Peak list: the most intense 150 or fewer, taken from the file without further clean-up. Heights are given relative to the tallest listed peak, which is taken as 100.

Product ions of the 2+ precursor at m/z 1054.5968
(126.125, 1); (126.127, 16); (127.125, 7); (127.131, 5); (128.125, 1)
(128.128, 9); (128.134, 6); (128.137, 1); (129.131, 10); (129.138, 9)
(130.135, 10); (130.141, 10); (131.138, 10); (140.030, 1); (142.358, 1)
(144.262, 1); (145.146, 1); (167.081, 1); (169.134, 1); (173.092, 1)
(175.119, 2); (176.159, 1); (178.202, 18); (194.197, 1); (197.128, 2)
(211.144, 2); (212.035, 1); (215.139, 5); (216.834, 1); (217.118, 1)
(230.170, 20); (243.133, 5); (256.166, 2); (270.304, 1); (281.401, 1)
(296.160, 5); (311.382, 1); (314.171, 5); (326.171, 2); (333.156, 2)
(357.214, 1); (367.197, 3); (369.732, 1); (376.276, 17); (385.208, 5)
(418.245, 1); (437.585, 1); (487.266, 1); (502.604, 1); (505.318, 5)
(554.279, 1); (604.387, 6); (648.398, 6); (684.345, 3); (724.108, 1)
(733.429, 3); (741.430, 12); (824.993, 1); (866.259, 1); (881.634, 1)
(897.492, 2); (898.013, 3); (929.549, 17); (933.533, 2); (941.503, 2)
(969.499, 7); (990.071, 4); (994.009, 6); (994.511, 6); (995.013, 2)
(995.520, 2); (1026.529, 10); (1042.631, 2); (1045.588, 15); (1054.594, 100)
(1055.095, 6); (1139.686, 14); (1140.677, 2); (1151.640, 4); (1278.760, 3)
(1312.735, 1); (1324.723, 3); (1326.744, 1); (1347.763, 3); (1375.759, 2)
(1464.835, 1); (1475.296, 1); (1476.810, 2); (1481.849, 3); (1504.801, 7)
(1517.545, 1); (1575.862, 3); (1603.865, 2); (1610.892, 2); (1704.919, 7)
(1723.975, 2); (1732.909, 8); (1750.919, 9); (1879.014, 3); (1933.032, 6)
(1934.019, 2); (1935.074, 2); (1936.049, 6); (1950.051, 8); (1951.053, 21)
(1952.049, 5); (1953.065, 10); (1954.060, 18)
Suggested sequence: EIAALEGERPLPVEVEK(tmt)
Estimated confidence: 99%
Elemental formula: C91[13C]4H159N22[15N]O30
Monoisotopic mass: 2107.1728 Da
Mass error: +3.0 ppm
Taxon: Mus musculus
Measured neutral mass: 2107.179 Da
Marked peaks: y1 (376.276); y2 (505.318); y3 (604.387); y4 (733.429); y6 (929.549); y7 (1042.631); y8 (1139.686); y9^2+ (648.398); y11 (1481.849); y11^2+ (741.430); y12 (1610.892); y13 (1723.975); y14^2+ (898.013); y15^2+ (933.533); y16^2+ (990.071); b2 (243.133); b3 (314.171); b4 (385.208); b9 (969.499); b13 (1375.759); b14 (1504.801); b15 (1603.865); b16 (1732.909); y9-NH3 (1278.760); y11-NH3 (1464.835); b3-H2O (296.160); b4-H2O (367.197); a2 (215.139); a4 (357.214); a9 (941.503); a13 (1347.763); a14 (1476.810); a15 (1575.862); a16 (1704.919); prec-H2O^2+ (1045.588); prec^2+ (1054.594); internal PV-CO (169.134); internal PV (197.128); internal PL (211.144); internal IAA (256.166); internal PVE (326.171); internal PVEVE (554.279); intact tag (230.170); reporter ion (126.125); reporter ion (126.127); reporter ion (127.125); reporter ion (127.131); reporter ion (128.125); reporter ion (128.128); reporter ion (128.134); reporter ion (128.137); reporter ion (129.131); reporter ion (129.138); reporter ion (130.135); reporter ion (130.141); reporter ion (131.138); prec^2+ M+1 (1055.095)

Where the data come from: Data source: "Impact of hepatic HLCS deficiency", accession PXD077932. This sample is of Mus musculus origin. Sample details: run type: fraction series; material: liver; genotype: Hlcs floxed; time: 24 h fasted; tmt mix: eGFP-injected control and iCre-injected Hlcs liver knockout; fraction: 23. For digestion, trypsin was used. Fragment spectra were generated by HCD and measured on Orbitrap Fusion Lumos.